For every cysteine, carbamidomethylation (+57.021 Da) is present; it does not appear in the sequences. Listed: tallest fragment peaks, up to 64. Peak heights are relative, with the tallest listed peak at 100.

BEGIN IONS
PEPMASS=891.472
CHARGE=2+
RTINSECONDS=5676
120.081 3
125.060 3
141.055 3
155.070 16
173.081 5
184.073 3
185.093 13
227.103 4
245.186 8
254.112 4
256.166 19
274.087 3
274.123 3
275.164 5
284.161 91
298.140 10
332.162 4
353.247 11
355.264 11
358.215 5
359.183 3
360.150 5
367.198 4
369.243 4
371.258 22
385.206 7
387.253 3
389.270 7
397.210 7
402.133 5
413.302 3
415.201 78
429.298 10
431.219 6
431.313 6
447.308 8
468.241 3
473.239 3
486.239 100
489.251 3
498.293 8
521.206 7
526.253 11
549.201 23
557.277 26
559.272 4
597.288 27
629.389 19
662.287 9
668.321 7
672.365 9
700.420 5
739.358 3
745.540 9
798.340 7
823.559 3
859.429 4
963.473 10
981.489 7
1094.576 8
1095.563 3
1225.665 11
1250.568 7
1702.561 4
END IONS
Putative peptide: [Acetyl]-AAVMAAPEAVEAPSSLLL, fairly confident
Modified residues: acetylation on the N-terminus
Elemental formula: C79H132N18O26S
Cleavages seen: 8 of 17
Observed mass: 1780.929 Da
Annotated peaks: 185.093 [b2], 227.103 [PE internal], 245.186 [y2], 256.166 [a3], 274.123 [MAA internal], 284.161 [b3], 298.140 [APE internal], 385.206 [PSSL internal], 397.210 [PEAV internal], 415.201 [b4], 486.239 [b5], 498.293 [PSSLL internal], 526.253 [PEAVE internal], 557.277 [b6], 597.288 [PEAVEA internal], 629.389 [y6], 700.420 [y7], 1225.665 [y12]

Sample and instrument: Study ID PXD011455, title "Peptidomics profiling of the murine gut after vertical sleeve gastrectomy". Species sampled: Mus musculus. The sample: extract: 80% acetonitrile supernatant, HLB solid phase extraction, reduced and alkylated peptides. A protease was not used on the sample before the peptides were measured. Spectrometer: Q Exactive.